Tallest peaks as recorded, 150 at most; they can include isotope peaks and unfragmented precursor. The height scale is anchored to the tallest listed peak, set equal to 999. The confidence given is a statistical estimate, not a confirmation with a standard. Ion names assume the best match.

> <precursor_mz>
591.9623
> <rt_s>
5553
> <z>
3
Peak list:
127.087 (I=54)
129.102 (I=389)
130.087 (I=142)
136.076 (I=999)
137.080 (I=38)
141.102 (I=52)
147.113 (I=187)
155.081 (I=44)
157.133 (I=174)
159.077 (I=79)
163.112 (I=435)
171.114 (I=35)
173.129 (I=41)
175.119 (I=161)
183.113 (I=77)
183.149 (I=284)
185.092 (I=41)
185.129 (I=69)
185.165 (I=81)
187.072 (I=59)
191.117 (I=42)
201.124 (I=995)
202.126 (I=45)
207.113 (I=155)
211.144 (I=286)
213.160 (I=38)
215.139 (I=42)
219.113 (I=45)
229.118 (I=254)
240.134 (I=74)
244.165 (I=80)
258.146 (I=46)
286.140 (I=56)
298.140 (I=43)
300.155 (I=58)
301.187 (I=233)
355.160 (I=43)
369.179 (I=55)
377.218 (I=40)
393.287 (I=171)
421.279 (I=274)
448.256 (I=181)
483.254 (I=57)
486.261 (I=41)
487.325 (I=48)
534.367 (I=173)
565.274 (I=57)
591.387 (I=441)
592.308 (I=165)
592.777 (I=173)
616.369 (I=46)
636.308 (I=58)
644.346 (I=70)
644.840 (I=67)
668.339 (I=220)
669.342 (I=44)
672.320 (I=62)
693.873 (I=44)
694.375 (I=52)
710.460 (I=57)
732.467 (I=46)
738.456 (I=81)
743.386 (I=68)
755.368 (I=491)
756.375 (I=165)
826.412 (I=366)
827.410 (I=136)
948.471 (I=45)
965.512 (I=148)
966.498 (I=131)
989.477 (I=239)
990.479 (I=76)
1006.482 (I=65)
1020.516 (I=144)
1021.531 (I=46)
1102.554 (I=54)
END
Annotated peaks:
* 136.076 = imm Y
* 201.124 = a2
* 755.368 = y7
* 129.102 = y1-H2O
* 826.412 = y8
* 229.118 = b2
* 989.477 = y9
* 301.187 = y3
* 668.339 = y6
* 147.113 = y1
* 448.256 = y4
* 157.133 = internal-AL-CO
* 756.375 = y7 isotope
* 130.087 = y1-NH3
* 827.410 = y8 isotope
* 244.165 = y2
* 159.077 = internal-SA
* 990.479 = y9 isotope
* 240.134 = internal-SAV-H2O
* 185.129 = internal-AL
* 672.320 = b7
* 187.072 = internal-DA
* 636.308 = y12-NH3^2+
* 300.155 = internal-DAL
* 286.140 = internal-AVD
* 369.179 = b4-H2O
* 127.087 = internal-GP-CO
* 1102.554 = y10
* 258.146 = internal-SAV
* 202.126 = a2 isotope
* 948.471 = b9
* 155.081 = internal-GP
* 669.342 = y6 isotope
* 298.140 = b3-H2O
* 486.261 = b5
* 137.080 = imm Y isotope
* 171.114 = internal-AV
Peptide candidates:
1) DLSAVDALYASGYFGPK, 99%
Chemical formula: C82H120N18O26
Theoretical neutral mass: 1772.8621 Da
Precursor error: +1.7 ppm
Matched intensity: 59%
Bond coverage: 11 of 16
Taxon: Myxococcus xanthus
Order not fixed by the main ion series: D1-L2, S3-V5, D6-A7, G12-Y13

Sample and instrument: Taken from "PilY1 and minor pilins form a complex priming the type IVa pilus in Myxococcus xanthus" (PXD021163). Sample source (organism): Myxococcus xanthus DK 1622. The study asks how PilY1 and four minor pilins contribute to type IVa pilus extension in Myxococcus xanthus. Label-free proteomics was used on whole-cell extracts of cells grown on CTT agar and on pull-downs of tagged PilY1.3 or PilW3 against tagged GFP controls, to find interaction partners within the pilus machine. The sample: strain: DK1622 derivative. Protease used: trypsin. Measurements were performed with Q Exactive as the instrument.